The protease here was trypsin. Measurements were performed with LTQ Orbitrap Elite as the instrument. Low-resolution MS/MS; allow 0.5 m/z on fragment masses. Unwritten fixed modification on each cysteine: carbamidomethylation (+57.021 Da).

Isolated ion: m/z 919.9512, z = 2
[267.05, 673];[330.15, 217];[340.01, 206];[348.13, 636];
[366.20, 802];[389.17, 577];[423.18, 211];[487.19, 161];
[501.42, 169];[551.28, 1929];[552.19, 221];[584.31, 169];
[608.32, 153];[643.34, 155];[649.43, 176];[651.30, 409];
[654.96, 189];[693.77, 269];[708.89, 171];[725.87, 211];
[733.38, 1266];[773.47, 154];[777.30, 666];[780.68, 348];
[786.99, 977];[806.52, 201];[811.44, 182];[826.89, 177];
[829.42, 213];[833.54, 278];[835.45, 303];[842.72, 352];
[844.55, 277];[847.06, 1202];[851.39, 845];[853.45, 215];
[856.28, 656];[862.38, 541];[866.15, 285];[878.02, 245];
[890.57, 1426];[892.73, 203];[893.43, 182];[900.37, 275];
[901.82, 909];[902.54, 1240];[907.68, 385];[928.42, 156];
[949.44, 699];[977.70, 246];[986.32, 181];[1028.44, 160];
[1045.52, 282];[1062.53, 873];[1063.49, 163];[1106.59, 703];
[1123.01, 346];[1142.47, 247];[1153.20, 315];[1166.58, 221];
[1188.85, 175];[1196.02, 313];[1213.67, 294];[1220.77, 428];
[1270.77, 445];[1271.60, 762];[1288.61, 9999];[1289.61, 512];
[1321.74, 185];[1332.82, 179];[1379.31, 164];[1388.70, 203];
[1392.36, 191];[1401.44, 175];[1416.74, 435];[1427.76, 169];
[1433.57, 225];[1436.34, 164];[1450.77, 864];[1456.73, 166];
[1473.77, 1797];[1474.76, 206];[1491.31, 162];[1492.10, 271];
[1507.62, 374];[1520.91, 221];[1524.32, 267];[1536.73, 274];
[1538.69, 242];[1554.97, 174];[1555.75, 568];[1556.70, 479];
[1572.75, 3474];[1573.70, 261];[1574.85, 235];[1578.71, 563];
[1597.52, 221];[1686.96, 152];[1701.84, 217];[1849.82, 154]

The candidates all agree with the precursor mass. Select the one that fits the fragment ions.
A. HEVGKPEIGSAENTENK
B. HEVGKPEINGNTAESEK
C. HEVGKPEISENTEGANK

Select C (HEVGKPEISENTEGANK).

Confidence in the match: confident, 99%
Fragment assignments: 389.17 (y4) | 733.38 (y7) | 862.38 (y8) | 949.44 (y9) | 1062.53 (y10) | 1288.61 (y12) | 1416.74 (y13) | 1473.77 (y14) | 1572.75 (y15) | 786.99 (y15++) | 1701.84 (y16) | 851.39 (y16++) | 267.05 (b2) | 366.20 (b3) | 423.18 (b4) | 551.28 (b5) | 777.30 (b7) | 890.57 (b8) | 1106.59 (b10) | 1450.77 (b13) | 1507.62 (b14) | 1578.71 (b15) | 847.06 (b16++) | 1045.52 (y10-NH3) | 1271.60 (y12-NH3) | 1555.75 (y15-NH3) | 348.13 (b3-H2O) | 1433.57 (b13-NH3) | 552.19 (b5 isotope) | 1063.49 (y10 isotope) | 1289.61 (y12 isotope) | 1474.76 (y14 isotope) | 1556.70 (y15-NH3 isotope) | 1573.70 (y15 isotope)